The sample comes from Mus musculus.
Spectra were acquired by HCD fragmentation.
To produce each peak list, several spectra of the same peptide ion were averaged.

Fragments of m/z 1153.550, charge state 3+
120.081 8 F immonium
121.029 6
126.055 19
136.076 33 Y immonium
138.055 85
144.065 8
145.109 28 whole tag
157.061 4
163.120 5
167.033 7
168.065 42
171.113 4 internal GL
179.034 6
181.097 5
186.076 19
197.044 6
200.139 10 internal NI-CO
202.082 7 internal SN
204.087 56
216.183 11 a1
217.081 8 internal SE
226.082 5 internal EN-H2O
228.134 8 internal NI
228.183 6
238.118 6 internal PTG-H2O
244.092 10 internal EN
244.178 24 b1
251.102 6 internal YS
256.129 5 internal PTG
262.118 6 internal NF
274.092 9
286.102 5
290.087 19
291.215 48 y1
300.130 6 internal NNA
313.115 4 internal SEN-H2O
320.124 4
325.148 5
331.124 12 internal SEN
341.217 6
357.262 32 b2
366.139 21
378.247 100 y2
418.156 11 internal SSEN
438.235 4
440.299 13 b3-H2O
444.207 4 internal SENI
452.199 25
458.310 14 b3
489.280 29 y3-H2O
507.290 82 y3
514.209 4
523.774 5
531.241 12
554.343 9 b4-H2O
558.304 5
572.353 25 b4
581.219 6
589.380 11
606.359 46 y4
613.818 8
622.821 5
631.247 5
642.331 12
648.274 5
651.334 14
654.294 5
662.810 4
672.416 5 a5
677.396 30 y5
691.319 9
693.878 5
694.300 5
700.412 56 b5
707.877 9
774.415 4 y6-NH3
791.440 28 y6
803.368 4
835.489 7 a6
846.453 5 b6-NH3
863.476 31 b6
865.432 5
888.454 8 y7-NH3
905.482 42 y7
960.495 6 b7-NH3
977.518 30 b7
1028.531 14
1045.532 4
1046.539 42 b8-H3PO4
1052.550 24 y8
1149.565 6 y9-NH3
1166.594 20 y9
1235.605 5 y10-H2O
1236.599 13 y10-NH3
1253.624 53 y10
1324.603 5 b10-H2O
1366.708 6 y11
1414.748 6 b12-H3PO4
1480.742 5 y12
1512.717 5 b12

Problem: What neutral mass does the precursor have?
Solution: The expression (m/z − 1.00728) × 3 evaluates to 3457.628 Da.

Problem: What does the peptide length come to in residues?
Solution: Peptide length = 28 residues.

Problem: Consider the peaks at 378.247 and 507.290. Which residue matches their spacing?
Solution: They sit 129.043 apart, and that matches glutamate (E) (residue mass 129.043).

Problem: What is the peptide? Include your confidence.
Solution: [iTRAQ4plex]-VITNQYNS[Phospho]PTGLYSSENISNFNNAVESK[iTRAQ4plex], confident

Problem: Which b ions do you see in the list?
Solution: b1, b2, b3, b4, b5, b6, b7 and b12.